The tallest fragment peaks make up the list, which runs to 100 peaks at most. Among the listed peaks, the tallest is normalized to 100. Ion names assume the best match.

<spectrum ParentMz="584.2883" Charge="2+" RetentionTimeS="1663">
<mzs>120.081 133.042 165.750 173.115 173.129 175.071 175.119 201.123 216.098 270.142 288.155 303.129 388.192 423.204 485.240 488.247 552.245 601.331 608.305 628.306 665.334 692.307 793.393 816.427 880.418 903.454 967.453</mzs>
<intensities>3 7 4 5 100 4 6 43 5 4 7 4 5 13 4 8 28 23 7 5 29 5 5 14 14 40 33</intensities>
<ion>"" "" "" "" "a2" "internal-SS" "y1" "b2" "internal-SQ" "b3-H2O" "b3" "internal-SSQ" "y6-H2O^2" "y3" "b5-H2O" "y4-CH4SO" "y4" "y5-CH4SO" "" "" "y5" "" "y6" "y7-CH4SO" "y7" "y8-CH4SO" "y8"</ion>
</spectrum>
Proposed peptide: SLSSQIETM[Oxidation]R
Match probability: 0.99
Calculated mass: 1166.5601 Da; Precursor error: +1.6 ppm; Explained intensity: 92%; Bond coverage: 7 of 9; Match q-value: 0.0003; Protein match: Collagen type V alpha 2 chain (COL5A2, A0A8C0N620); Organism: Canis lupus

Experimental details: Species sampled: Canis lupus familiaris. Experimental condition: strain: MDCK; material: small extracellular vesicles (100,000 g pellet) from conditioned medium; medium: culture medium without fetal bovine serum. The peptides come from proteins digested with trypsin. The instrument used was Q Exactive.